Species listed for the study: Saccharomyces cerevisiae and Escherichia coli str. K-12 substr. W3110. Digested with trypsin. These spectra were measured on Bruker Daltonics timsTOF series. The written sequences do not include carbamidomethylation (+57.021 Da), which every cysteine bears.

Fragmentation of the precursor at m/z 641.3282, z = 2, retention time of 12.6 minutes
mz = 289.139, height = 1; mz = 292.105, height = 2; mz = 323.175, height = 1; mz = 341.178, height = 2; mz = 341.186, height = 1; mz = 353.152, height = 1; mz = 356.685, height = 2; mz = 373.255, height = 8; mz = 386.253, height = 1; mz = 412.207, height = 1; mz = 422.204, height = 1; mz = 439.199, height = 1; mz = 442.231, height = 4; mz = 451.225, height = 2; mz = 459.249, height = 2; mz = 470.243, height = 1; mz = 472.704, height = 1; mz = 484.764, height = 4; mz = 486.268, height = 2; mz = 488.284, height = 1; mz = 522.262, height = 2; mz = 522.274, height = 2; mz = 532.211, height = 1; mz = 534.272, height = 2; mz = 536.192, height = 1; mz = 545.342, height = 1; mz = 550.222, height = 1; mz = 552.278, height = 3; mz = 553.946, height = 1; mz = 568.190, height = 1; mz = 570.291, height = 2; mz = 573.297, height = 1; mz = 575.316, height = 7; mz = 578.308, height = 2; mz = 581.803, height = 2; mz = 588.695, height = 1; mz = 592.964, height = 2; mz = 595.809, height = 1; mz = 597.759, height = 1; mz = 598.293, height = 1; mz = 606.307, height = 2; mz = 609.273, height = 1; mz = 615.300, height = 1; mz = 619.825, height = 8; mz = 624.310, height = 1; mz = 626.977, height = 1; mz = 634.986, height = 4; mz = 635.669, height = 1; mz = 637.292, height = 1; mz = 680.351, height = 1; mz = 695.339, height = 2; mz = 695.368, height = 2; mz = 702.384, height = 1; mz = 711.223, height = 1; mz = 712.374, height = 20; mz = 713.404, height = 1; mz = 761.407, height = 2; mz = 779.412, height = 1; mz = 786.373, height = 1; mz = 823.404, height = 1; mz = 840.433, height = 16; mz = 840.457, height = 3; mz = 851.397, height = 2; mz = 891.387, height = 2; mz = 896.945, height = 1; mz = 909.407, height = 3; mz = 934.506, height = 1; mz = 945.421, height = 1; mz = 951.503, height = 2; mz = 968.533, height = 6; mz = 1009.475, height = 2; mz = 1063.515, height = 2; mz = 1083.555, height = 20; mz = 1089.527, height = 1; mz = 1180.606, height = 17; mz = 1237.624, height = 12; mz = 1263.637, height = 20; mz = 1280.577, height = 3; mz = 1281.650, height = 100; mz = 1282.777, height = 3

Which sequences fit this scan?
TPDKQHSDVVR
ID confidence: 0.99

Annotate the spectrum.
356.685 = y6++; 373.255 = y3; 412.207 = y7-NH3++; 442.231 = b4; 484.764 = y8++; 488.284 = y4; 552.278 = b5-H2O; 570.291 = b5; 575.316 = y5; 581.803 = y10-H2O++; 695.339 = y6-NH3; 712.374 = y6; 823.404 = y7-NH3; 840.433 = y7; 891.387 = b8-H2O; 909.407 = b8; 951.503 = y8-NH3; 968.533 = y8; 1083.555 = y9; 1089.527 = b10-H2O; 1180.606 = y10; 1281.650 = precursor

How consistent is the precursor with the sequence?
Referenced to the computed m/z of 641.3309, the error is -4.3 ppm.

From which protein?
Ketol-acid reductoisomerase (NADP(+)) (ilvC, P05793, Escherichia coli), residues 106 to 116.

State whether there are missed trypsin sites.
Yes, 1: after K4.